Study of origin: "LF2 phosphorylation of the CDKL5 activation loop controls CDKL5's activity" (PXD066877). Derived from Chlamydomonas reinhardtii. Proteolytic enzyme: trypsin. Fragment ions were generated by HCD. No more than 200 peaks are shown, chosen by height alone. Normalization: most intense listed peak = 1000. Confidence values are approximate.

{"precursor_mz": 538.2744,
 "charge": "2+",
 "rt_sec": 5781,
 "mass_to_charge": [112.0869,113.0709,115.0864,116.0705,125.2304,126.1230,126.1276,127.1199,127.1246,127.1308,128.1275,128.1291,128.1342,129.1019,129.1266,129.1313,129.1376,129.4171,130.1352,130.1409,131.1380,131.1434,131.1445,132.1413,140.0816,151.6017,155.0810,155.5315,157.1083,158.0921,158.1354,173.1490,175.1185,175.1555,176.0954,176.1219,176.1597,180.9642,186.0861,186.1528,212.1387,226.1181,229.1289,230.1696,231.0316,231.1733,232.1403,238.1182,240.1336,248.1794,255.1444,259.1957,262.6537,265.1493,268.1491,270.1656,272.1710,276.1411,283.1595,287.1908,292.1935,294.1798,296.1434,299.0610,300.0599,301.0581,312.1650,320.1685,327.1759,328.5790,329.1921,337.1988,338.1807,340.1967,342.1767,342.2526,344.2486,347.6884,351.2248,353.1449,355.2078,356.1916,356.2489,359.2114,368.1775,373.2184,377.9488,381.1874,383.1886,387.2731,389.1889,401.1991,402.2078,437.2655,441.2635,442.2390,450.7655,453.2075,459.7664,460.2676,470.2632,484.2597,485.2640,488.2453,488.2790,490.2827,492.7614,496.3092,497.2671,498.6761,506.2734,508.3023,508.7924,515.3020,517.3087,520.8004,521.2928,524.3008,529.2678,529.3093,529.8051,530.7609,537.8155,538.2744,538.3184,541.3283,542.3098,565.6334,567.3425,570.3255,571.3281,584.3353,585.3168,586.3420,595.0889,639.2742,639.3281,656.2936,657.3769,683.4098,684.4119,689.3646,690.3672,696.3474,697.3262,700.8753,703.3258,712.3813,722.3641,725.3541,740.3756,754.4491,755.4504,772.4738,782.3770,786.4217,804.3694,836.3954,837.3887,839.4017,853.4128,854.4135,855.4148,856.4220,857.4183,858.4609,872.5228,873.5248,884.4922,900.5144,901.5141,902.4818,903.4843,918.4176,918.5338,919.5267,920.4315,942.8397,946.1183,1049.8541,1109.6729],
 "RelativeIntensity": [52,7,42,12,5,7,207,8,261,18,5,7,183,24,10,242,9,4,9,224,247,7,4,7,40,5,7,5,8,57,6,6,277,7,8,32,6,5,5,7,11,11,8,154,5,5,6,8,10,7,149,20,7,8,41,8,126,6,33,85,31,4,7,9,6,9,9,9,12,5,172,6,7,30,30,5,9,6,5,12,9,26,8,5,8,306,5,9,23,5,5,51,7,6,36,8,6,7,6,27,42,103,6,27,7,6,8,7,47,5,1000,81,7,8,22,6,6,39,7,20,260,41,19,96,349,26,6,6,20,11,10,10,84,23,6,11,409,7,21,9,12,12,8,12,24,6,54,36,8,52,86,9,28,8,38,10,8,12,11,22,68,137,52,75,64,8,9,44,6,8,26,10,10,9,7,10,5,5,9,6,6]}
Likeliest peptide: (+229.16)-GPGM(+15.99)DTPR
Reliability: 99%
Runners-up: nothing close
Chemical formula: C41[13C]4H75N12[15N]O15S
Calculated mass: 1074.5331 Da
Explained intensity: 60%
Bond coverage: 6 of 7
Order not shown by the fragments: P2-G3
Annotated peaks: 112.0869 Imm-R-NH3; 126.1230 reporter; 126.1276 reporter; 127.1199 reporter; 127.1246 reporter; 127.1308 reporter; 128.1275 reporter; 128.1291 reporter; 128.1342 reporter; 129.1266 reporter; 129.1313 reporter; 129.1376 reporter; 130.1352 reporter; 130.1409 reporter; 131.1380 reporter; 131.1434 reporter; 131.1445 reporter; 132.1413 reporter iso1; 157.1083 y1-H2O; 158.0921 y1-NH3; 175.1185 y1; 176.1219 y1 iso1; 230.1696 intact tag; 231.1733 intact tag iso1; 255.1444 y2-NH3; 259.1957 a1; 272.1710 y2; 287.1908 b1; 355.2078 y3-H2O; 356.1916 y3-NH3; 356.2489 a2; 373.2184 y3; 441.2635 b3; 488.2453 y4; 506.2734 prec-CH4SO^2+; 524.3008 b4-CH4SO; 529.2678 prec-H2O^2+; 538.2744 prec^2+; 639.3281 b5-CH4SO; 703.3258 b5; 725.3541 y7-CH4SO; 740.3756 b6-CH4SO; 804.3694 b6